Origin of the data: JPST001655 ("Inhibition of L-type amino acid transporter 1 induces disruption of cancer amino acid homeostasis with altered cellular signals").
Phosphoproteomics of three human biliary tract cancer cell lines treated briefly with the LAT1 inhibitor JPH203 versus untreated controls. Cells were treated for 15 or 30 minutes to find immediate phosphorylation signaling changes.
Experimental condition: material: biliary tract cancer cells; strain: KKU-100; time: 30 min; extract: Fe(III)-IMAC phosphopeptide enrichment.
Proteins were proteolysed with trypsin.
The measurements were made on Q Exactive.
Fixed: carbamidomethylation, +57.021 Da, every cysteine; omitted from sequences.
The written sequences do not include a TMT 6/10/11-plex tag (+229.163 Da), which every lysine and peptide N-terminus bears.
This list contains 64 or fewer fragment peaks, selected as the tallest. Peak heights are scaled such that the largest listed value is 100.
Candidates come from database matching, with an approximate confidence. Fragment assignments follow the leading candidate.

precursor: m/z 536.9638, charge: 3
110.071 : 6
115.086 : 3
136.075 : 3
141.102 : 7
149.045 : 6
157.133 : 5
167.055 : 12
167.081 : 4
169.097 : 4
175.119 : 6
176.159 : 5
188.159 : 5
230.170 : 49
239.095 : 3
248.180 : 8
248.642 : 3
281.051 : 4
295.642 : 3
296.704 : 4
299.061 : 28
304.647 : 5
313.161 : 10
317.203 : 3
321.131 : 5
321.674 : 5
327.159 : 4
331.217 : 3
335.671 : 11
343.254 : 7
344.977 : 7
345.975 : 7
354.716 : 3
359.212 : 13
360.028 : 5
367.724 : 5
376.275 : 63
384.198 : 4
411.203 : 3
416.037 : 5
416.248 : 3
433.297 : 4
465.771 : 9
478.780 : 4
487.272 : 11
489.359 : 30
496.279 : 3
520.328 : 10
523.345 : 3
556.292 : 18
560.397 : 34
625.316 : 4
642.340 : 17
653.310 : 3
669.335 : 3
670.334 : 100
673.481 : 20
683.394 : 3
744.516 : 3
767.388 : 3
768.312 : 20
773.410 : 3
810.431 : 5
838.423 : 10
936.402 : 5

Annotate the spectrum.
ion	m/z
y1	376.275
y2	489.359
y3	560.397
y4	673.481
y5	744.516
b1	359.212
b2	487.272
b4	768.312
b6	936.402
b3-H3PO4	556.292
b4-H3PO4	670.334
b5-H3PO4	767.388
b6-H3PO4	838.423
a1	331.217
internal-PA-CO	141.102
internal-PA	169.097
intact tag	230.170

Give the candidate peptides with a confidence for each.
EQS[+79.9663]NPALAIK, probability 99%

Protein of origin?
Cyclin-dependent kinase 7 (CDK7, P50613), residues 319 to 328.

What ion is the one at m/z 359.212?
m/z 359.212, ion b1, the first residue (E), charge 1+.

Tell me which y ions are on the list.
y1, y2, y3, y4 and y5.

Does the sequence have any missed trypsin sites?
Count: 0.